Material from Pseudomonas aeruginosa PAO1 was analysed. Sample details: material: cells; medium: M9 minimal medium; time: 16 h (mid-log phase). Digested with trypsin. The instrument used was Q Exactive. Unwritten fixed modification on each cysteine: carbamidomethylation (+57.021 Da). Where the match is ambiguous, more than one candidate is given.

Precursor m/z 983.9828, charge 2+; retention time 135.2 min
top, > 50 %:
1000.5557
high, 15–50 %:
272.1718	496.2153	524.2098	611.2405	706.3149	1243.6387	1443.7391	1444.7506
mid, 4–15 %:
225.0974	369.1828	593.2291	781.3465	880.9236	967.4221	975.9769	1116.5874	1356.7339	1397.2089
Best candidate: ADEAHSIGADPLAGYLNPR
Certainty: 0.90
Modifications: none; Formula: C85H131N25O29; Precursor mass error: -1.7 ppm; Backbone bonds with an ion: 6 of 18; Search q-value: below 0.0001; Taxon: Pseudomonas aeruginosa; Observed mass: 1965.951 Da; Stretches of unproven order: A1-H5, A9-D10, P11-N17, P18-R19
Assigned peaks:
internal HS 225.0974
y2 272.1718
a5 496.2153
b5 524.2098
b6-H2O 593.2291
b6 611.2405
b7-H2O 706.3149
b8 781.3465
y9 1000.5557
y12 1243.6387
y13 1356.7339